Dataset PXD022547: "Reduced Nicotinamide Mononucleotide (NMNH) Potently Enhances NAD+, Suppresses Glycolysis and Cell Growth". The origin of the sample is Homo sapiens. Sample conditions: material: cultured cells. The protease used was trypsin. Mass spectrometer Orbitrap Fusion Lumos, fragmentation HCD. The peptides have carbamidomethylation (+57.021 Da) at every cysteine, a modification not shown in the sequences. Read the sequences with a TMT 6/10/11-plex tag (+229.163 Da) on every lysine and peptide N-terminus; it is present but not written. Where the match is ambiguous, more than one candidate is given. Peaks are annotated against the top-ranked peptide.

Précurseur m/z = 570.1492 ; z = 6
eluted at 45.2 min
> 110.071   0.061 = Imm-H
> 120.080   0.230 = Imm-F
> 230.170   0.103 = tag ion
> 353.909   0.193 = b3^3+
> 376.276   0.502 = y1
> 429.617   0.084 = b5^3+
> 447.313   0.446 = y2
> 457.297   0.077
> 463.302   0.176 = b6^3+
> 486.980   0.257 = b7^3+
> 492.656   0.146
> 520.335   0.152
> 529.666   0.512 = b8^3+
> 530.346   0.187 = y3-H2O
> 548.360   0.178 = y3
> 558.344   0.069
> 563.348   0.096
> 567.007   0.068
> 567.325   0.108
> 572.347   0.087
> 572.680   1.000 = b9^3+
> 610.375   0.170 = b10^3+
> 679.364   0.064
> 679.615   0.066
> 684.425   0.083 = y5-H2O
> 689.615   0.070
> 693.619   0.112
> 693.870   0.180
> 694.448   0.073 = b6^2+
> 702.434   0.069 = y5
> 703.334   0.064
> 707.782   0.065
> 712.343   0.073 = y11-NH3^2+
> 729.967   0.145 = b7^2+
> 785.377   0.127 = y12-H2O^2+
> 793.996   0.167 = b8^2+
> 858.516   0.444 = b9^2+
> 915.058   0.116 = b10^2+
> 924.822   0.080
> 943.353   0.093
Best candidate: KKDQVTAQEIFQDNHEDGPTAK (99%)
Modified residues: only the fixed ones
Monoisotopic mass: 3414.8555 Da
Intensity explained: 77%
Cleavages seen: 11 of 21
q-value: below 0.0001
Taxon: Homo sapiens
Measured neutral mass: 3414.852 Da